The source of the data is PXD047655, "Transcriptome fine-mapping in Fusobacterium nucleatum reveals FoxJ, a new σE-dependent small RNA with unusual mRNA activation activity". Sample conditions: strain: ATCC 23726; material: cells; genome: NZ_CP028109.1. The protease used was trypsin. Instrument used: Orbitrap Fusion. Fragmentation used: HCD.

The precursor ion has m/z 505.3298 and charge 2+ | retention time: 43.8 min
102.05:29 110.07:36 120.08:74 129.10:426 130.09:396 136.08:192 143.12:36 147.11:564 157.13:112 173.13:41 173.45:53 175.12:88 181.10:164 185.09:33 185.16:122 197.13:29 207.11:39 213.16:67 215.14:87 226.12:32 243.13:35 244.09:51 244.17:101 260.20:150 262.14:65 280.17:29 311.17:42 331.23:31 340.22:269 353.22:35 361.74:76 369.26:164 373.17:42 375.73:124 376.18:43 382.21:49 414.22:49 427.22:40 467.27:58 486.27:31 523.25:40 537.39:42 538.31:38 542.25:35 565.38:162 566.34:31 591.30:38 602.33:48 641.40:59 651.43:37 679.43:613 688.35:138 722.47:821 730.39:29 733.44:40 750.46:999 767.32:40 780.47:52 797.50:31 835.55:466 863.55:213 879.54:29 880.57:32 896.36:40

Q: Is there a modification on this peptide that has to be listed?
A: No, there is none to report.

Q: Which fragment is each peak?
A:
129.10  y1-H2O
130.09  y1-NH3
147.11  y1
185.16  a2
197.13  int(PV)
213.16  b2
260.20  y2
311.17  int(PVN)
331.23  y3
340.22  b6 2+
369.26  b3
375.73  b7 2+
382.21  int(PVNA)
467.27  int(RPVN)
537.39  a5
565.38  b5
641.40  y6
651.43  a6
679.43  b6
722.47  a7
733.44  b7-NH3
750.46  b7
780.47  y7-NH3
797.50  y7
835.55  a8
863.55  b8
879.54  y8-NH3

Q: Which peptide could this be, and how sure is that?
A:
1. IVRPVNAIK, probability 99%

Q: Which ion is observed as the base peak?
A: It is b7 at m/z 750.46: the first 7 residues (IVRPVNA), charge 1+.

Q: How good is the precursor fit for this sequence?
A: The calculated m/z equals 505.3295; accordingly, the error equals +0.6 ppm.

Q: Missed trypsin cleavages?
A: None.